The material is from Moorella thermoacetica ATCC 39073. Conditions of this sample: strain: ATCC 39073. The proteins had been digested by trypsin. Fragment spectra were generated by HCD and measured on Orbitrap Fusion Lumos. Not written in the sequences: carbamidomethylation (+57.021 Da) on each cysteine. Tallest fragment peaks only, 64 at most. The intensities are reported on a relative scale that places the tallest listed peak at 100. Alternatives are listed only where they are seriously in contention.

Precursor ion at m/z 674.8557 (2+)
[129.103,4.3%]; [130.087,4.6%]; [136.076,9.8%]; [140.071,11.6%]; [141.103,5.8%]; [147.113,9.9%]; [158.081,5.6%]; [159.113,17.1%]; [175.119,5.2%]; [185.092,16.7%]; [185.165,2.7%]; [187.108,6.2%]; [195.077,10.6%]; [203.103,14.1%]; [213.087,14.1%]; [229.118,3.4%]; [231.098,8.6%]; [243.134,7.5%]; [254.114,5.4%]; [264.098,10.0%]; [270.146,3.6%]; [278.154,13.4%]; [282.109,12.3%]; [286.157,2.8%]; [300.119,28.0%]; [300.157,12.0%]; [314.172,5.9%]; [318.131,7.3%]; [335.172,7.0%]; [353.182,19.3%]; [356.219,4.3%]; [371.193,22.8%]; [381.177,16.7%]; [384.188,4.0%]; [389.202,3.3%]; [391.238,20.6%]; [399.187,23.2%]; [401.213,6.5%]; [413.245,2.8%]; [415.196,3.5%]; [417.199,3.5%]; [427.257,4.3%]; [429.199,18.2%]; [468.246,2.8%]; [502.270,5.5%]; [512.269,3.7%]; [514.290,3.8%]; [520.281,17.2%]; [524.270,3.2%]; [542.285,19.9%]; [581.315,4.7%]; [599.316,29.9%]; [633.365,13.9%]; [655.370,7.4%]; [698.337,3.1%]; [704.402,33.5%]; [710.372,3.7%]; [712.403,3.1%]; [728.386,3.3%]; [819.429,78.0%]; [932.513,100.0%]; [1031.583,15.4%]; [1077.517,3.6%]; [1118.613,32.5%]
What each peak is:
| m/z | ion |
|---|---|
| 147.113 | y1 |
| 278.154 | y2 |
| 391.238 | y3 |
| 520.281 | y4 |
| 633.365 | y5 |
| 704.402 | y6 |
| 819.429 | y7 |
| 932.513 | y8 |
| 1031.583 | y9 |
| 1118.613 | y10 |
| 231.098 | b2 |
| 318.131 | b3 |
| 417.199 | b4 |
| 129.103 | y1-H2O |
| 130.087 | y1-NH3 |
| 502.270 | y4-H2O |
| 401.213 | y7-H2O++ |
| 213.087 | b2-H2O |
| 300.119 | b3-H2O |
| 399.187 | b4-H2O |
| 512.269 | b5-H2O |
| 698.337 | b7-H2O |
| 203.103 | a2 |
| 389.202 | a4 |
| 159.113 | int(SV-CO) |
| 187.108 | int(SV) |
| 229.118 | int(LD) |
| 243.134 | int(LE) |
| 300.157 | int(LDA) |
| 314.172 | int(ALE) |
| 356.219 | int(LEL) |
| 427.257 | int(ALEL) |
| 429.199 | int(DALE) |
Hits:
1. ETSVLDALELMK (99%)
Mods: none
Molecular formula: C58H101N13O21S
Matched intensity: 67%
Backbone bonds with an ion: 10 of 11
Measured neutral mass: 1347.697 Da
Order not fixed by the main ion series: E1-T2